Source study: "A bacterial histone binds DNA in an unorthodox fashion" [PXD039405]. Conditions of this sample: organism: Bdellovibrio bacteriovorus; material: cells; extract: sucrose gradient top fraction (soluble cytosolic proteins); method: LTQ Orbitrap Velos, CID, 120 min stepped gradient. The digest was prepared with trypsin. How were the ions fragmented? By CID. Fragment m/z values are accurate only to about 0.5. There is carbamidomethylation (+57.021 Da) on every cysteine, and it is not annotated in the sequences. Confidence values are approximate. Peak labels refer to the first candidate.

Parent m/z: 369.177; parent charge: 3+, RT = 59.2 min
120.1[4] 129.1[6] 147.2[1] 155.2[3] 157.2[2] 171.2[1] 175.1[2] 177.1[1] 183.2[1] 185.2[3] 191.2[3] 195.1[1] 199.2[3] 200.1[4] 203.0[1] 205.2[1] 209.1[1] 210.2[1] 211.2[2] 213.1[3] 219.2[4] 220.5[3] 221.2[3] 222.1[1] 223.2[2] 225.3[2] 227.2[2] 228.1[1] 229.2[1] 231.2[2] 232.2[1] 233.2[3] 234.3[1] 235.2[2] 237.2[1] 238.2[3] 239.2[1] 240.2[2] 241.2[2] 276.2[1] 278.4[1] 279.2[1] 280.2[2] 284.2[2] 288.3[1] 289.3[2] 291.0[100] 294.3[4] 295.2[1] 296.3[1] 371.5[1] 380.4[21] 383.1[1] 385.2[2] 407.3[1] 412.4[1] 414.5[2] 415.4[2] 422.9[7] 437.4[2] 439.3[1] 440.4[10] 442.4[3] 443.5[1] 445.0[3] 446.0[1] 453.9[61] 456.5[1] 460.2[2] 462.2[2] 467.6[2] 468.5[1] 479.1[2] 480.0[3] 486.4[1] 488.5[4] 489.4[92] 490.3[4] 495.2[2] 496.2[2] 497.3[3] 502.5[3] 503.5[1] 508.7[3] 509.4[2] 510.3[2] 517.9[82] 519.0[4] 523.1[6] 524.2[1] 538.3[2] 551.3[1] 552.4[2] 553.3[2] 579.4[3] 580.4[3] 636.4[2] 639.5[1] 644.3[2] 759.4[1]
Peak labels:
m/z 120.1: imm. F
m/z 129.1: b2
m/z 175.1: y1
m/z 200.1: b3
m/z 380.4: y7++
m/z 440.4: y4
m/z 453.9: y8++
m/z 489.4: y9++
m/z 517.9: y10++
Sequence: AGAFDGFGAHR
P(correct): 99%
Mods: none | Theoretical neutral mass: 1104.5101 Da | Neutral mass: 1104.509 Da